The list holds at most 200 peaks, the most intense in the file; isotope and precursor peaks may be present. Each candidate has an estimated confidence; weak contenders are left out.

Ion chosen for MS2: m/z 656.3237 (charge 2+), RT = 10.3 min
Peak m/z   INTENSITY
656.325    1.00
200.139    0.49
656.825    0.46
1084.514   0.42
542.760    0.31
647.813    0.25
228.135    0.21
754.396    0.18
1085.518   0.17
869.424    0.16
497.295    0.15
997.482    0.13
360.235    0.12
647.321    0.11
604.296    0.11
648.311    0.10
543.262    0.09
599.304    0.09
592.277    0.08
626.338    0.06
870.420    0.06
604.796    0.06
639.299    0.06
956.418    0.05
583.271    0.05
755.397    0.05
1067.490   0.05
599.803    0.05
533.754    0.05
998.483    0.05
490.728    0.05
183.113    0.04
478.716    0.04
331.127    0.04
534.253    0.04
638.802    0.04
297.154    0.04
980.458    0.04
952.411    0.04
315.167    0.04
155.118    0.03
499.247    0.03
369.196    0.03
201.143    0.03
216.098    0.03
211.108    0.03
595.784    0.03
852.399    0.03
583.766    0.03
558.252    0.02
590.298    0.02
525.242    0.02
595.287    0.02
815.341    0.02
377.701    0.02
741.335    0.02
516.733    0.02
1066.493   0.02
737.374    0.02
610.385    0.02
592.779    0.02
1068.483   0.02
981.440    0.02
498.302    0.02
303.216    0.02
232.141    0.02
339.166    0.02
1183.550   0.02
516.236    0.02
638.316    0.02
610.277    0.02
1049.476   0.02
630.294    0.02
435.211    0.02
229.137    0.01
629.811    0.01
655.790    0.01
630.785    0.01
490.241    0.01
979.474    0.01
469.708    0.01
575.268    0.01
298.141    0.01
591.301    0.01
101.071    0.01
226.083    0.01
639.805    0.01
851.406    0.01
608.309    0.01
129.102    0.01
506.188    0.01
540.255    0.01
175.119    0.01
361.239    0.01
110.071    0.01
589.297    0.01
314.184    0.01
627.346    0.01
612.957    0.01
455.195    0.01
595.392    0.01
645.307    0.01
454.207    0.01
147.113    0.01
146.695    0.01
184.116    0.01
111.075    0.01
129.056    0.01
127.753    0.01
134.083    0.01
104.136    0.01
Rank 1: NLSQDQEHGRK
Probability correct: 99%
Formula: C52H86N20O20 | Precursor error: +0.1 ppm | Matched intensity: 82% | Bond coverage: 10 of 10 | Source protein: Semenogelin-2 (SEMG2, Q02383) | Organism: Homo sapiens | Measured neutral mass: 1310.633 Da
Identified fragments:
Imm-Q 101.071
Imm-H 110.071
y1-H2O+ 129.102
y1+ 147.113
a2+ 200.139
a2+ isotope 201.143
b2-NH3+ 211.108
SQ internal 216.098
b2+ 228.135
b2+ isotope 229.137
b3-H2O+ 297.154
b3-NH3+ 298.141
y2+ 303.216
b3+ 315.167
SQD internal 331.127
y3+ 360.235
y3+ isotope 361.239
y6++ 377.701
y7++ 435.211
y8-H2O++ 490.241
y8-NH3++ 490.728
y4+ 497.295
y4+ isotope 498.302
y8++ 499.247
y9-H2O++ 533.754
y9-H2O++ isotope 534.253
y9++ 542.760
y9++ isotope 543.262
b5+ 558.252
b10++ 583.271
y10-H2O++ 590.298
y10++ 599.304
y10++ isotope 599.803
y5+ 626.338
y5+ isotope 627.346
p-H2O++ 647.321
p-NH3++ 647.813
p-NH3++ isotope 648.311
p++ 656.325
p++ isotope 656.825
y6-NH3+ 737.374
y6+ 754.396
y6+ isotope 755.397
y7-H2O+ 851.406
y7-NH3+ 852.399
y7+ 869.424
y7+ isotope 870.420
b8+ 952.411
y8-H2O+ 979.474
y8-NH3+ 980.458
y8+ 997.482
y8+ isotope 998.483
y9-H2O+ 1066.493
y9-NH3+ 1067.490
y9+ 1084.514
y9+ isotope 1085.518

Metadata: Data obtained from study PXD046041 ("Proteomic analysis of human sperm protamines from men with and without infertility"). The analysed material came from Homo sapiens. The study assesses protamine isoforms and post-translational modifications in human sperm to find how they differ in infertile men with reduced sperm motility or low sperm count. Sperm from fertile normozoospermic men, infertile asthenozoospermic men and infertile oligoasthenoteratozoospermic men were analysed by top-down and bottom-up LC-MS. These bottom-up runs digest gel-isolated protamine bands with trypsin, chymotrypsin or elastase. The sample: material: sperm; extract: acid-extracted protamines, gel bands of protamine 1 and 2. Protease for the digest: trypsin. Measured on Orbitrap Fusion Lumos.